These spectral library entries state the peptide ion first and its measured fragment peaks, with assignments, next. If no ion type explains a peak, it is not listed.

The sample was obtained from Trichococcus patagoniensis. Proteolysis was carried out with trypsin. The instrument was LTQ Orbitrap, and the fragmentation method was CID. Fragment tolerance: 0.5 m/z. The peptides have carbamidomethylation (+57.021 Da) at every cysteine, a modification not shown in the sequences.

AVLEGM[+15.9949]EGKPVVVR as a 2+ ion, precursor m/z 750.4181
544.46	45	y(10)^2
569.32	99	y(5)
570.39	10	y(5) 13C
599.90	18	y(11)-H2O^2
608.82	38	y(11)^2
665.27	100	y(12)^2
741.38	36	p-H2O^2
883.43	22	y(8)
931.17	29	b(9)
1030.53	18	y(9)
1087.54	50	y(10)
1088.45	12	y(10) 13C
1216.49	18	y(11)
1325.48	29	b(13)
1326.42	7	b(13) 13C
How sure: 99%

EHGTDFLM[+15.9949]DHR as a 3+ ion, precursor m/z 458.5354
175.17	14	y(1)
249.03	35	b(2)-H2O
267.24	7	b(2)
312.22	12	y(2)
417.61	78	y(6)^2
425.16	16	b(4)
427.15	16	y(3)
452.64	29	p-H2O^3
522.11	46	b(5)-H2O
523.02	5	b(5)-H2O 13C
540.22	8	b(5)
554.32	100	y(9)^2
How sure: 99%

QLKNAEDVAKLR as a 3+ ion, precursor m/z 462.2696
288.30	12	y(2)
293.80	47	y(5)^2
351.16	32	y(6)^2
391.27	17	b(7)-H2O^2
416.19	23	y(3) or y(7)^2
451.34	19	y(8)^2
456.35	100	p-H2O^3
487.45	36	y(4)
508.44	37	y(9)^2
540.42	8	b(10)-H2O^2
572.43	53	y(10)^2
586.40	10	y(5)
666.36	21	b(6)-H2O
667.36	11	b(6)-H2O 13C
701.38	11	y(6)
702.32	6	y(6) 13C
How sure: 99%

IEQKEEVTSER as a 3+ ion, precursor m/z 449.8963
215.16	9	a(2)
243.08	15	b(2)
371.12	3	b(3)
379.22	11	b(6)^2
391.28	21	y(3)
428.83	13	b(7)^2
479.19	6	b(8)^2
489.62	9	y(8)^2
492.22	32	y(4)
493.39	5	y(4) 13C
553.46	100	y(9)^2
591.28	7	y(5)
608.78	33	y(10)-H2O^2
617.88	50	y(10)^2
757.32	10	b(6)
758.14	3	b(6) 13C
856.38	7	b(7)
857.36	3	b(7) 13C
How sure: 99%